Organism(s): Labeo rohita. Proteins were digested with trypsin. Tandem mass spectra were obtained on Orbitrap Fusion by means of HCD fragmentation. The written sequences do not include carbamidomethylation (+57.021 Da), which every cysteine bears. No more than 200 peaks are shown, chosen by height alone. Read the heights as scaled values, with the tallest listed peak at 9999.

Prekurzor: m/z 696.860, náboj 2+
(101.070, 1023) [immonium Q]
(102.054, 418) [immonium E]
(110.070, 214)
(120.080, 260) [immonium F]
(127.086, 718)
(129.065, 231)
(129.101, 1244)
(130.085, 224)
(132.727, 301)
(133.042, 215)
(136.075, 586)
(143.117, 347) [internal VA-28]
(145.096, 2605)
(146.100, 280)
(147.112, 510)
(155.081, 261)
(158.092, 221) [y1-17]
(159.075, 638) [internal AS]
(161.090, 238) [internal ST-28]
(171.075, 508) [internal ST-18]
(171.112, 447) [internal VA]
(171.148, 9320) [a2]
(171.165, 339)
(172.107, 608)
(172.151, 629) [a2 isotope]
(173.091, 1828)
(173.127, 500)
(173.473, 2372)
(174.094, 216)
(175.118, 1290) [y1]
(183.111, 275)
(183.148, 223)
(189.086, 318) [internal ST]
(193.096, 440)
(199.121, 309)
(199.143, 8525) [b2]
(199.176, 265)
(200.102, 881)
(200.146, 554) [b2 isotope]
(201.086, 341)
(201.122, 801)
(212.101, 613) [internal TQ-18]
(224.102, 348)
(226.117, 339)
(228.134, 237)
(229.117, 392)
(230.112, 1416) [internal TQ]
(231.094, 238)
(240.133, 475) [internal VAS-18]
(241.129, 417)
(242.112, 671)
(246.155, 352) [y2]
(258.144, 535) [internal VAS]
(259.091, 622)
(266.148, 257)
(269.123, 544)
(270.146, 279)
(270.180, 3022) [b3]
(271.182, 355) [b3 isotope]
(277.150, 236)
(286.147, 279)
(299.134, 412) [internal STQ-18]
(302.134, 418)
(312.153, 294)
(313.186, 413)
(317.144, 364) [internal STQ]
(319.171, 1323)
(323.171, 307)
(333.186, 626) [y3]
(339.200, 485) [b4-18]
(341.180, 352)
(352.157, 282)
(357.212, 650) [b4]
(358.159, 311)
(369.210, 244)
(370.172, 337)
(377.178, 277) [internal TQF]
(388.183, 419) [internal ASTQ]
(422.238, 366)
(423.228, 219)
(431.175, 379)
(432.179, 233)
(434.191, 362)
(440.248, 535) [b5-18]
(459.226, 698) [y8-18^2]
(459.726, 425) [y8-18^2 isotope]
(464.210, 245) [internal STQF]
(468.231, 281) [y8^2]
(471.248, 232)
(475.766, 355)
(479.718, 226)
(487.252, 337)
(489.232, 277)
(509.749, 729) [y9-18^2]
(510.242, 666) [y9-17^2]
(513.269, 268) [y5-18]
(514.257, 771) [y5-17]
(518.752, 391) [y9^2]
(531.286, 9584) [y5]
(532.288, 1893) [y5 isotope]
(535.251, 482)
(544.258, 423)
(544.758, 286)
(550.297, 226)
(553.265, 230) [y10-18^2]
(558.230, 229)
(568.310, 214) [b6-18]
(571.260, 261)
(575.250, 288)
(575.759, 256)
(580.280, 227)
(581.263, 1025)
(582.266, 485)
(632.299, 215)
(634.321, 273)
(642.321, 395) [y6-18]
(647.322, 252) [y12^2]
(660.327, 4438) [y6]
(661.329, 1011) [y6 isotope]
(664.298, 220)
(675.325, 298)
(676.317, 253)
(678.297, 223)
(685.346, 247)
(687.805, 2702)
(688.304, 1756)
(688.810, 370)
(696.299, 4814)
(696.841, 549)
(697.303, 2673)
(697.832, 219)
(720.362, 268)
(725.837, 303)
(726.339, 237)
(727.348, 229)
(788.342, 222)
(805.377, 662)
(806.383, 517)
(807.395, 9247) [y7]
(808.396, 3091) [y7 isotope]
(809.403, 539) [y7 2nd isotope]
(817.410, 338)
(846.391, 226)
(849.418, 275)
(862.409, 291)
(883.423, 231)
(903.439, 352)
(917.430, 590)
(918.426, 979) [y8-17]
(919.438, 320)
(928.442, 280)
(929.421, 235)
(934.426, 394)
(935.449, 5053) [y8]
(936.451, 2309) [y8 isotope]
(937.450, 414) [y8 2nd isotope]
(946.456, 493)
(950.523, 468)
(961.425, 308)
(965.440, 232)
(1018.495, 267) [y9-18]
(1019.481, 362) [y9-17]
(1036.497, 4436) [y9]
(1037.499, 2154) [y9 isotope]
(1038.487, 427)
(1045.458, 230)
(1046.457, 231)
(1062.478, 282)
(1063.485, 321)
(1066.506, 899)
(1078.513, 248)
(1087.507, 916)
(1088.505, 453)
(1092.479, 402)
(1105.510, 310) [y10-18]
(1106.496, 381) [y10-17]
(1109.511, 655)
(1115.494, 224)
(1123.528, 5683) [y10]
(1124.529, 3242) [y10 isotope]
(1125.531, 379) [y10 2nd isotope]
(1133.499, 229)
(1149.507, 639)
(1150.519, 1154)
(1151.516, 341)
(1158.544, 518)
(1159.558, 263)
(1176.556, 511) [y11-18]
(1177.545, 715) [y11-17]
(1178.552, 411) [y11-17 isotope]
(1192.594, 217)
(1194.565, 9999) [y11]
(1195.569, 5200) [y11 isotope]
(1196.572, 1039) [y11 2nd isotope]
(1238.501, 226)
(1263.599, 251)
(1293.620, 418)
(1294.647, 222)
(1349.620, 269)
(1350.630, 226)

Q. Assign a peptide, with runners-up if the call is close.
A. VVASTQFEPTSAR - 99%

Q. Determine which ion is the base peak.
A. m/z 1194.565 represents y11, namely the last 11 residues (ASTQFEPTSAR), charge 1+.

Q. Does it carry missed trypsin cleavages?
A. None were missed.

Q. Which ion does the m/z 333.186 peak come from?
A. The m/z 333.186 peak is y3, meaning the last 3 residues (SAR), charge 1+.

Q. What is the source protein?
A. Aminopeptidase (ROHU_016448, A0A498NJS0), residues 165 to 177 (not unique: other genes encoding it, 1).